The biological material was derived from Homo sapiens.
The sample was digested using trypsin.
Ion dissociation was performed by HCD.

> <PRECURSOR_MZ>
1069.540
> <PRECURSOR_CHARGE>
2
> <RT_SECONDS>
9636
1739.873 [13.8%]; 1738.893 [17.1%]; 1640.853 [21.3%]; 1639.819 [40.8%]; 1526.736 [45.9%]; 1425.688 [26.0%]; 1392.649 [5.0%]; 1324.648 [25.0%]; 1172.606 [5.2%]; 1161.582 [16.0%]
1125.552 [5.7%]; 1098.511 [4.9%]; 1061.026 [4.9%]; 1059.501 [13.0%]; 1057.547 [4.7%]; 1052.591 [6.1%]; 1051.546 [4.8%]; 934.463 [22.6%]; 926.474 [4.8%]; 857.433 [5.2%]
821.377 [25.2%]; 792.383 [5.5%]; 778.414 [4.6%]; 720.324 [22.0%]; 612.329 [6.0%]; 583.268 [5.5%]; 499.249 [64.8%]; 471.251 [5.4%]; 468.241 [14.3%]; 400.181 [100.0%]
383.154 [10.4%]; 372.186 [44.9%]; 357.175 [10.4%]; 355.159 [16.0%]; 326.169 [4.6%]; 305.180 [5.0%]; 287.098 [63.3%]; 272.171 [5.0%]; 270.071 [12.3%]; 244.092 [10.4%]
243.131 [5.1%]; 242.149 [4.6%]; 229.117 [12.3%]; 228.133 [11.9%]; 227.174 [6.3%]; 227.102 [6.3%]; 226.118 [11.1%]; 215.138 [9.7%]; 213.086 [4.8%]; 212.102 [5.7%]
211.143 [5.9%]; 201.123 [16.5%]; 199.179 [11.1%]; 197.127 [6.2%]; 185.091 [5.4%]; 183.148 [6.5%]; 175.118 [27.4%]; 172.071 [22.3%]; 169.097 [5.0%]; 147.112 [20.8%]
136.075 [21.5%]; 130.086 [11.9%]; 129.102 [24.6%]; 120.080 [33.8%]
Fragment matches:
ion	m/z
b3	400.181
b4	499.249
b2	287.098
y13	1526.736
a3	372.186
y14	1639.819
y12	1425.688
y7	821.377
y11	1324.648
y1-18	129.102
y8	934.463
b1	172.071
y6	720.324
Imm-Y	136.075
y1	147.112
y15	1738.893
int(DI-28)	201.123
y10	1161.582
y4	468.241
int(DI)	229.117
b2-17	270.071
int(NI)	228.133
y1-17	130.086
int(IL-28)	199.179
b3-17	383.154
int(LT)	215.138
int(IL)	227.174
int(LT-18)	197.127
b5	612.329
y5	583.268
a4	471.251
y3	305.180
p-17(2+)	1061.026
b13(2+)	778.414
Peptide: [Carbamyl]-QDIVLTTYNILTHDYGTK
Confidence: high
Modified residues: carbamylation on the N-terminus | Intensity explained: 74% | Cleavages seen: 15 of 17 | Source protein: Helicase-like transcription factor (HLTF, Q14527) | Stretches of unproven order: N9-I10, G16-T17